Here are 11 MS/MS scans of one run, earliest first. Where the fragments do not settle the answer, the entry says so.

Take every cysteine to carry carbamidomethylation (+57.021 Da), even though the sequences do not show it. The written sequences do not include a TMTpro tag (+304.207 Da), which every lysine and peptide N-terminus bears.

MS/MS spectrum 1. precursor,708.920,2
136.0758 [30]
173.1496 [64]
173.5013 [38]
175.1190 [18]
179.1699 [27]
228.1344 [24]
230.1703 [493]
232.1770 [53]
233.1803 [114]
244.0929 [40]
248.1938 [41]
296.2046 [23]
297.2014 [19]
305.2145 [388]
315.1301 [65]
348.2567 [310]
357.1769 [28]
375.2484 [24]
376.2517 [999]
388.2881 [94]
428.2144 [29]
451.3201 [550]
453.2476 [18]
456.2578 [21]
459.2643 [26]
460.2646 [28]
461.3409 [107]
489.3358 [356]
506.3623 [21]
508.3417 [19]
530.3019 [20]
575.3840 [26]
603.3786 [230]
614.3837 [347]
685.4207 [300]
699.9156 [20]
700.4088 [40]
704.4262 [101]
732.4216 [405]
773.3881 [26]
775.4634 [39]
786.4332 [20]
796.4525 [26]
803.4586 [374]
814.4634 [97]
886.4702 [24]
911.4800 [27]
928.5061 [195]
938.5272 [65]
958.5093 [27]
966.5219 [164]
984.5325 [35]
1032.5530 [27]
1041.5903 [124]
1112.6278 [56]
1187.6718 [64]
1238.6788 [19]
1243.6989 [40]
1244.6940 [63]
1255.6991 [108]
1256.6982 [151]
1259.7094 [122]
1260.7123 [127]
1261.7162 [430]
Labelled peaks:
  451.3201 y1+
  614.3837 y2+
  685.4207 y3+
  814.4634 y4+
  928.5061 y5+
  1041.5903 y6+
  376.2517 b1+
  489.3358 b2+
  603.3786 b3+
  732.4216 b4+
  803.4586 b5+
  966.5219 b6+
  796.4525 y4-H2O+
  911.4800 y5-NH3+
  786.4332 b5-NH3+
  348.2567 a1+
  461.3409 a2+
  575.3840 a3+
  704.4262 a4+
  775.4634 a5+
  938.5272 a6+
  699.9156 precursor-H2O++
  700.4088 precursor-NH3++
  228.1344 int. IN
  244.0929 int. NE
  315.1301 int. NEA
  357.1769 int. INE
  428.2144 int. INEA
  136.0758 immonium Y
  305.2145 cleaved tag
Candidate sequences:
- AINEAYK (prob. 0.99)
Modified residues: only the fixed ones
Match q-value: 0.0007

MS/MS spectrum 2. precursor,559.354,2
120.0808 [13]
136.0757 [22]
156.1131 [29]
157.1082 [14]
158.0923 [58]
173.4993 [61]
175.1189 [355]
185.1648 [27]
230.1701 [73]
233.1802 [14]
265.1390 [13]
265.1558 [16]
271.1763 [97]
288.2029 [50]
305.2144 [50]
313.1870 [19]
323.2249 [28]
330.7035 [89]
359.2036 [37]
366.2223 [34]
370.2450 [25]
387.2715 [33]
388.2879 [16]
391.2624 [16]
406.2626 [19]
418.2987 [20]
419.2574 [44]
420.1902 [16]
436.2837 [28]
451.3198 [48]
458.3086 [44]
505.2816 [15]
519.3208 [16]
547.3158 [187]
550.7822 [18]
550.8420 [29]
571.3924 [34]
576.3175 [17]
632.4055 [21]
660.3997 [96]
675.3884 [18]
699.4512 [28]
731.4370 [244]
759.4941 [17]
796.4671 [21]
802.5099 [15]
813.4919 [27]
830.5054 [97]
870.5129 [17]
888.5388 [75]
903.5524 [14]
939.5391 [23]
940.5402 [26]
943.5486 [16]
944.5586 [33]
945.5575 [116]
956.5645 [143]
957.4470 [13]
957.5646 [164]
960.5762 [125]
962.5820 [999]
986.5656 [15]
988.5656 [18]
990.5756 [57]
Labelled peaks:
  175.1189 y1+
  288.2029 y2+
  387.2715 y3+
  458.3086 y4+
  571.3924 y5+
  699.4512 y6+
  419.2574 b1+
  547.3158 b2+
  660.3997 b3+
  731.4370 b4+
  830.5054 b5+
  157.1082 y1-H2O+
  158.0923 y1-NH3+
  271.1763 y2-NH3+
  370.2450 y3-NH3+
  391.2624 a1+
  519.3208 a2+
  632.4055 a3+
  802.5099 a5+
  550.8420 precursor-NH3++
  313.1870 int. QLA
  305.2144 cleaved tag
Candidate sequences:
- NQLAVLR (prob. 0.99)
Modified residues: only the fixed ones
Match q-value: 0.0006

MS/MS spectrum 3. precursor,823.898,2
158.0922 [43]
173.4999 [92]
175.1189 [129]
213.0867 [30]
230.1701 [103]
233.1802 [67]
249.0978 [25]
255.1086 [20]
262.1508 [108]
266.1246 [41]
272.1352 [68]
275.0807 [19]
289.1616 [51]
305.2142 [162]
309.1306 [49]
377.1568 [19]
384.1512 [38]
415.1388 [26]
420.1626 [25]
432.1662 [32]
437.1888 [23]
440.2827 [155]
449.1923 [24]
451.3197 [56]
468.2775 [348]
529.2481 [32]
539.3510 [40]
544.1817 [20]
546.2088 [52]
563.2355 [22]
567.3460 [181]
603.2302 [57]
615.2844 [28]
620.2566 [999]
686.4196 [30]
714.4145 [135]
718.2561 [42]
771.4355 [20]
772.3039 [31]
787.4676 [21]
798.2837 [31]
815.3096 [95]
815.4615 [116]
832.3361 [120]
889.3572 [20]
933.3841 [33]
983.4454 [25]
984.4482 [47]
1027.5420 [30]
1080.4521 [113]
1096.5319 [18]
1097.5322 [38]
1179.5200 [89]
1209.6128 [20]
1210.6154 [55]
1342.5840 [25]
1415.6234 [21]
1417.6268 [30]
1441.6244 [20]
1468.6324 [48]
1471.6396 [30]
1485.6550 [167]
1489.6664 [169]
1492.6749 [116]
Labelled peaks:
  175.1189 y1+
  289.1616 y2+
  449.1923 y3+
  563.2355 y4+
  620.2566 y5+
  832.3361 y7+
  933.3841 y8+
  1080.4521 y9+
  1179.5200 y10+
  468.2775 b1+
  567.3460 b2+
  714.4145 b3+
  815.4615 b4+
  1027.5420 b6+
  158.0922 y1-NH3+
  272.1352 y2-NH3+
  432.1662 y3-NH3+
  546.2088 y4-NH3+
  603.2302 y5-NH3+
  718.2561 y6-NH3+
  815.3096 y7-NH3+
  440.2827 a1+
  539.3510 a2+
  686.4196 a3+
  787.4676 a4+
  213.0867 int. PD
  275.0807 int. NC
  384.1512 int. PDGN
  544.1817 int. PDGNC
  305.2142 cleaved tag
Candidate sequences:
- YVFTPDGNCNR (prob. 0.99)
Modified residues: only the fixed ones
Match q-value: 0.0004

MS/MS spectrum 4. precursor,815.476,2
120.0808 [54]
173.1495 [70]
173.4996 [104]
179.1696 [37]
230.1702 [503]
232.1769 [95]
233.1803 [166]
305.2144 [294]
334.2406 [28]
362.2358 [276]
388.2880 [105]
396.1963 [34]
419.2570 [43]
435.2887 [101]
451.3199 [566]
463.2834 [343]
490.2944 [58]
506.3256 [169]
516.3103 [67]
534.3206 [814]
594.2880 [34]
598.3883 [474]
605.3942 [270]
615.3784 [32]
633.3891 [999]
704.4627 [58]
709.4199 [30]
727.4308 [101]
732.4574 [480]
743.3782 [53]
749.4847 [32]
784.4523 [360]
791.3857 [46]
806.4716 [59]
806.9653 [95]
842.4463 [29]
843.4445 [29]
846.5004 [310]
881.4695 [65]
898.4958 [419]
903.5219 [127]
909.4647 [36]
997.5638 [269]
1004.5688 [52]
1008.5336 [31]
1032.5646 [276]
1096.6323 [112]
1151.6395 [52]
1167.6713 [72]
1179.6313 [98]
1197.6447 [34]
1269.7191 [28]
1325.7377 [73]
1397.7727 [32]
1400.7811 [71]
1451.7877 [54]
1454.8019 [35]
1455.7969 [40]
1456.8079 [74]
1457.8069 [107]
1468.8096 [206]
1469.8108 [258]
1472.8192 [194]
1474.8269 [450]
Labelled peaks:
  451.3199 y1+
  598.3883 y2+
  727.4308 y3+
  784.4523 y4+
  898.4958 y5+
  997.5638 y6+
  1096.6323 y7+
  1167.6713 y8+
  362.2358 b1+
  463.2834 b2+
  534.3206 b3+
  633.3891 b4+
  732.4574 b5+
  846.5004 b6+
  903.5219 b7+
  1032.5646 b8+
  1179.6313 b9+
  709.4199 y3-H2O+
  881.4695 y5-NH3+
  516.3103 b3-H2O+
  615.3784 b4-H2O+
  334.2406 a1+
  435.2887 a2+
  506.3256 a3+
  605.3942 a4+
  704.4627 a5+
  1004.5688 a8+
  1151.6395 a9+
  806.4716 precursor-H2O++
  806.9653 precursor-NH3++
  120.0808 immonium F
  305.2144 cleaved tag
Candidate sequences:
- GTAVVNGEFK (prob. 0.99)
Modified residues: only the fixed ones
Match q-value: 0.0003

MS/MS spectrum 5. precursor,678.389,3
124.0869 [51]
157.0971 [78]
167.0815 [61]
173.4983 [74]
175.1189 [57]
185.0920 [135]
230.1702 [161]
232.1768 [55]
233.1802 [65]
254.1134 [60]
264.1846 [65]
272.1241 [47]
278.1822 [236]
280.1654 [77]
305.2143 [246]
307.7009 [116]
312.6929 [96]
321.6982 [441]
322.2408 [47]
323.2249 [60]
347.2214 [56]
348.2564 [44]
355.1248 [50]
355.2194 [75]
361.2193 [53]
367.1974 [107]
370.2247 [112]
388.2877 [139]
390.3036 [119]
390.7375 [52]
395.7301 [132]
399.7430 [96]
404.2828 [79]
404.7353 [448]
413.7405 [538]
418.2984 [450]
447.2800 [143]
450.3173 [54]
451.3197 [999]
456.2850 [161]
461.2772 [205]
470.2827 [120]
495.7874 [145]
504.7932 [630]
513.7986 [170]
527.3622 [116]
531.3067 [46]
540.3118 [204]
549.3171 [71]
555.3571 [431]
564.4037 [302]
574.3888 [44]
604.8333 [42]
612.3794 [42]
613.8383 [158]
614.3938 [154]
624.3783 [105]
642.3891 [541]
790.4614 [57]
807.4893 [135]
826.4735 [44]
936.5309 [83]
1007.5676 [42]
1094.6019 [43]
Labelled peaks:
  451.3197 y1+
  564.4037 y2+
  807.4893 y4+
  936.5309 y5+
  1007.5676 y6+
  1094.6019 y7+
  418.2984 b1+
  555.3571 b2+
  278.1822 b2++
  642.3891 b3+
  321.6982 b3++
  370.2247 b4++
  826.4735 b5+
  413.7405 b5++
  470.2827 b6++
  513.7986 b7++
  549.3171 b8++
  613.8383 b9++
  790.4614 y4-NH3+
  624.3783 b3-H2O+
  312.6929 b3-H2O++
  361.2193 b4-H2O++
  404.7353 b5-H2O++
  461.2772 b6-H2O++
  504.7932 b7-H2O++
  540.3118 b8-H2O++
  604.8333 b9-H2O++
  390.3036 a1+
  527.3622 a2+
  614.3938 a3+
  157.0971 int. SP-CO
  167.0815 int. SP-H2O
  185.0920 int. SP
  254.1134 int. SPS-H2O
  272.1241 int. SPS
  305.2143 cleaved tag
Candidate sequences:
- LHSPSLSAEENLK (prob. 0.99)
Modified residues: only the fixed ones
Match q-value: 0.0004

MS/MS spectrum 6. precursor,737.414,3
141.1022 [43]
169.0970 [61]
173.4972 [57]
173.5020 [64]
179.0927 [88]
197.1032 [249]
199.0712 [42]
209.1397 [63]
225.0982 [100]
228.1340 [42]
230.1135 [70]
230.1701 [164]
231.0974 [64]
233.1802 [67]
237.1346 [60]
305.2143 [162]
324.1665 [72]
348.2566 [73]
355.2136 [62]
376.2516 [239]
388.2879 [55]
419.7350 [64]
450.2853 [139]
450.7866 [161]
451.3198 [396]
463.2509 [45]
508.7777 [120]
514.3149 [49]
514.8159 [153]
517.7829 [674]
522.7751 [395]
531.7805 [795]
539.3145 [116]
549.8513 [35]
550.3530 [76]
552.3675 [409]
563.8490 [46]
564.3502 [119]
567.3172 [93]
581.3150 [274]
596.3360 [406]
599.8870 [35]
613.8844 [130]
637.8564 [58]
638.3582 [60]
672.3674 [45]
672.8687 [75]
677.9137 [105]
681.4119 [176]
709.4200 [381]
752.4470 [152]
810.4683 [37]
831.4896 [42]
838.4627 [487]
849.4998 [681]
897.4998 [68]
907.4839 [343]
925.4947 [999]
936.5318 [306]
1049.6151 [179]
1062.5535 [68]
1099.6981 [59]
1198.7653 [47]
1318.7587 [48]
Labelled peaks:
  451.3198 y1+
  552.3675 y2+
  681.4119 y3+
  752.4470 y4+
  849.4998 y5+
  936.5318 y6+
  1049.6151 y7+
  376.2516 b1+
  539.3145 b2+
  596.3360 b3+
  709.4200 b4+
  838.4627 b5+
  925.4947 b6+
  1062.5535 b7+
  531.7805 b7++
  581.3150 b8++
  637.8564 b9++
  831.4896 y5-H2O+
  907.4839 b6-H2O+
  522.7751 b7-H2O++
  672.3674 b10-H2O++
  348.2566 a1+
  810.4683 a5+
  897.4998 a6+
  141.1022 int. PA-CO
  169.0970 int. PA
  197.1032 int. SH-CO
  209.1397 int. HV-CO
  225.0982 int. SH
  231.0974 int. ET
  237.1346 int. HV
  324.1665 int. SHV
  305.2143 cleaved tag
  638.3582 b9++ isotope
Candidate sequences:
- AYGIESHVLSPAETK (prob. 0.99)
Modified residues: only the fixed ones
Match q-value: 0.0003

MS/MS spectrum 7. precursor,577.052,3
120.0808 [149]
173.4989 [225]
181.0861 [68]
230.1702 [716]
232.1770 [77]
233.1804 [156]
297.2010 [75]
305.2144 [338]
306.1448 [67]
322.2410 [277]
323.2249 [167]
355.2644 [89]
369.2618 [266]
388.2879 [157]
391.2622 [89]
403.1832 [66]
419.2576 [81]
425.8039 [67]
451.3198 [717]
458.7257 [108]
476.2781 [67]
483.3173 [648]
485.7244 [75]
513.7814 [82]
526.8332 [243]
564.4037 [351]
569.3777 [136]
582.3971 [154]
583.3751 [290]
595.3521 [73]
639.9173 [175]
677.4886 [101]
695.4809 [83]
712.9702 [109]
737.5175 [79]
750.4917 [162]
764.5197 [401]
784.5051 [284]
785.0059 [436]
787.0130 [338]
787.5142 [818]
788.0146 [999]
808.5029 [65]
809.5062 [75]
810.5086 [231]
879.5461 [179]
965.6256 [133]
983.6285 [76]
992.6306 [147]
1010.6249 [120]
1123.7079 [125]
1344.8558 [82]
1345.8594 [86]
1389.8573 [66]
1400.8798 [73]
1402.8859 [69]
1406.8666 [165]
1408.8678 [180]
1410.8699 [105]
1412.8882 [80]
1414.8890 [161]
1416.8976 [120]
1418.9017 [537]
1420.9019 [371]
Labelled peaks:
  451.3198 y1+
  564.4037 y2+
  677.4886 y3+
  764.5197 y4+
  879.5461 y5+
  992.6306 y6+
  737.5175 b1+
  369.2618 b1++
  425.8039 b2++
  965.6256 b3+
  483.3173 b3++
  526.8332 b4++
  583.3751 b5++
  639.9173 b6++
  305.2144 cleaved tag
Candidate sequences:
- KLDSLLK (prob. 0.45)
- KLDSLIK (prob. 0.30)
- KIDSLLK (prob. 0.20)

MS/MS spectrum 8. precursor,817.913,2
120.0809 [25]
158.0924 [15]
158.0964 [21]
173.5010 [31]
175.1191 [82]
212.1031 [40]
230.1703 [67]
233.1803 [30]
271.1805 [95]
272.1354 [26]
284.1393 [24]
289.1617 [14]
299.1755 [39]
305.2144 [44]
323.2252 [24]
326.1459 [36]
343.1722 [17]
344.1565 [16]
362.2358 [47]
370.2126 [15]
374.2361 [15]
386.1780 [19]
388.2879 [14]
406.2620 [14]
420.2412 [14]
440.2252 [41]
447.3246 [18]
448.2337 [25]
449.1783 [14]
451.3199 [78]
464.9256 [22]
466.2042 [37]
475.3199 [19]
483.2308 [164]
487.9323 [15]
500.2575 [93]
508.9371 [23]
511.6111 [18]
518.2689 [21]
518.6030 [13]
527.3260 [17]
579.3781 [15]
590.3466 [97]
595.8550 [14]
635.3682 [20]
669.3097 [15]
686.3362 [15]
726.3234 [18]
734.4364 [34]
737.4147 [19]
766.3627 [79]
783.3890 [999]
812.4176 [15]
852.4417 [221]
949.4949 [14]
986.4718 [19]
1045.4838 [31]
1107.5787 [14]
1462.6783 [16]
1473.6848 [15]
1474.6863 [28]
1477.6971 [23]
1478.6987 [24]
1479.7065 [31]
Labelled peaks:
  175.1191 y1+
  289.1617 y2+
  500.2575 y4+
  686.3362 y5+
  783.3890 y6+
  1045.4838 y8+
  362.2358 b1+
  475.3199 b2+
  590.3466 b3+
  737.4147 b4+
  852.4417 b5+
  949.4949 b6+
  158.0924 y1-NH3+
  272.1354 y2-NH3+
  386.1780 y3-NH3+
  483.2308 y4-NH3+
  669.3097 y5-NH3+
  766.3627 y6-NH3+
  447.3246 a2+
  212.1031 int. PN
  284.1393 int. PW
  326.1459 int. PNN
  120.0809 immonium F
  305.2144 cleaved tag
Candidate sequences:
- GLDFDPWPNNR (prob. 0.99)
Modified residues: only the fixed ones
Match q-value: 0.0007

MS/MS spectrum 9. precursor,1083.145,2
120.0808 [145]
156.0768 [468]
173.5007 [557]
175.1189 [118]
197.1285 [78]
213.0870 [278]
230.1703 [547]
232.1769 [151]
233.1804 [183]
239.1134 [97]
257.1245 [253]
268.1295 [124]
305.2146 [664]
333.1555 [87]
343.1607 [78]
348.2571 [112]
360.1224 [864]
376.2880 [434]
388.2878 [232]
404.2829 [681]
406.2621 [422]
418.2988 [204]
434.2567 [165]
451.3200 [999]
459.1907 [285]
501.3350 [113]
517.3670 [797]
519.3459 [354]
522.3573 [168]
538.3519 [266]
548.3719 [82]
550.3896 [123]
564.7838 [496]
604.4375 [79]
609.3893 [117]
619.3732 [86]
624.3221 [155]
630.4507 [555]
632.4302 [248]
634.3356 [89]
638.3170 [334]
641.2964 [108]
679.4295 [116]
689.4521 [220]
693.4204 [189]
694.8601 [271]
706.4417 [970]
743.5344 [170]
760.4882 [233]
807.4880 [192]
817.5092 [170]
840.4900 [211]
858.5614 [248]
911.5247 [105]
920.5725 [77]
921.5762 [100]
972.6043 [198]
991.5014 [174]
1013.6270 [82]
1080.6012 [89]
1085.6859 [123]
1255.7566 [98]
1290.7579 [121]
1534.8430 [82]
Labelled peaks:
  451.3200 y1+
  538.3519 y2+
  609.3893 y3+
  706.4417 y4+
  807.4880 y5+
  920.5725 y6+
  1080.6012 y7+
  404.2829 b1+
  517.3670 b2+
  630.4507 b3+
  743.5344 b4+
  858.5614 b5+
  972.6043 b6+
  1085.6859 b7+
  376.2880 a1+
  343.1607 int. IDN
  305.2146 cleaved tag
Candidate sequences:
- VLIIDNLCLTPASK (prob. 0.99)
Modified residues: only the fixed ones
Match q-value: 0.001

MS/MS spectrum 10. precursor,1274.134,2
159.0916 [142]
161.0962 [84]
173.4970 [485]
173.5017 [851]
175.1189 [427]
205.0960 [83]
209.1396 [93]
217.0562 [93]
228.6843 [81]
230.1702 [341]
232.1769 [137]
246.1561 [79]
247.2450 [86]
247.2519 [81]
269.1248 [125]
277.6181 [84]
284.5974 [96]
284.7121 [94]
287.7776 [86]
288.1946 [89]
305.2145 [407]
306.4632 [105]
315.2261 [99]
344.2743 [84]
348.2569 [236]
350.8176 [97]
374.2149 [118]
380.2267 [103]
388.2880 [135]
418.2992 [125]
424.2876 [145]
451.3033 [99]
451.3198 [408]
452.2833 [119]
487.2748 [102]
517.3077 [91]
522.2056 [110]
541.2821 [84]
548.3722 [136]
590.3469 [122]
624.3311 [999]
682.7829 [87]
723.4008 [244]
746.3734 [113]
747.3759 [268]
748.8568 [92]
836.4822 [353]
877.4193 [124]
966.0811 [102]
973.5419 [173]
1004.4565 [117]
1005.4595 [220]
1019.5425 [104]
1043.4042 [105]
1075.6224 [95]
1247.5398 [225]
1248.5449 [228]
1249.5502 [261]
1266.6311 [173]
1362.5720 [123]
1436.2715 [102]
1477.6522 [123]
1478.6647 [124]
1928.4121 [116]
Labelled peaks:
  175.1189 y1+
  246.1561 y2+
  374.2149 y3+
  746.3734 y5+
  1004.4565 y7+
  1247.5398 y10+
  1362.5720 y11+
  452.2833 b1+
  624.3311 b3+
  723.4008 b4+
  836.4822 b5+
  973.5419 b6+
  424.2876 a1+
  159.0916 immonium W
  305.2145 cleaved tag
  1248.5449 y10+ isotope
  1249.5502 y10+ 2nd isotope
Candidate sequences:
- FGDVLHVIDAGDEEWWQAR (prob. 0.99)
Modified residues: only the fixed ones
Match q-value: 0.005

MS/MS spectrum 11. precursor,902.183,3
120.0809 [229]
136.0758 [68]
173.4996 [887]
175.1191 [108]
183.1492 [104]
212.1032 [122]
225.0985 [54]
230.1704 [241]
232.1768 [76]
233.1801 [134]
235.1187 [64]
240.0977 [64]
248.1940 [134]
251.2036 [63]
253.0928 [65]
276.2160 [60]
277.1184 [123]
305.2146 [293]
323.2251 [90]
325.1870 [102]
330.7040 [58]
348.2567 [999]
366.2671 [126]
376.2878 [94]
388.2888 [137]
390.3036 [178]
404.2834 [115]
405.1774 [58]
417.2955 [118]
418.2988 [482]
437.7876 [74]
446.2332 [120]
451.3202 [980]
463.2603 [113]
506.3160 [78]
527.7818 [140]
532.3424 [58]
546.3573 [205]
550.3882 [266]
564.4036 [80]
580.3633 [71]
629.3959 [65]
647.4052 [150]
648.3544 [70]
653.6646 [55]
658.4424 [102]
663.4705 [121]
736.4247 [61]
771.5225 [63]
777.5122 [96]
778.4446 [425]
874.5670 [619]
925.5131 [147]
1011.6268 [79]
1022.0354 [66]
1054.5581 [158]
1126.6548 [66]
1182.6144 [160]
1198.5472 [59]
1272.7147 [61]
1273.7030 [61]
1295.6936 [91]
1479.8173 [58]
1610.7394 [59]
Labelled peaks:
  451.3202 y1+
  550.3882 y2+
  663.4705 y3+
  777.5122 y4+
  874.5670 y5+
  437.7876 y5++
  1011.6268 y6+
  506.3160 y6++
  1126.6548 y7+
  418.2988 b1+
  546.3573 b2+
  647.4052 b3+
  778.4446 b4+
  925.5131 b5+
  1054.5581 b6+
  1182.6144 b7+
  1295.6936 b8+
  1479.8173 b10+
  629.3959 b3-H2O+
  390.3036 a1+
  212.1032 int. PN
  225.0985 int. DH-CO
  235.1187 int. HP
  253.0928 int. DH
  277.1184 int. FE
  325.1870 int. PNI
  405.1774 int. FEQ
  120.0809 immonium F
  305.2146 cleaved tag
Candidate sequences:
- IQTMFEQLALVDHPNIVK (prob. 0.99)
Modified residues: only the fixed ones
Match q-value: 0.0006

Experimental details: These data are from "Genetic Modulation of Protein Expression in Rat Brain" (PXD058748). Taxon: Rattus norvegicus. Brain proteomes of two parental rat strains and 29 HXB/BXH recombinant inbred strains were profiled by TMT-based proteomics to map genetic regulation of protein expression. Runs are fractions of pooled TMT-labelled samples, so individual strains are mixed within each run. Recorded for this sample: material: whole brain. For digestion, trypsin was used. Tandem mass spectra were obtained on Orbitrap Fusion by means of HCD fragmentation.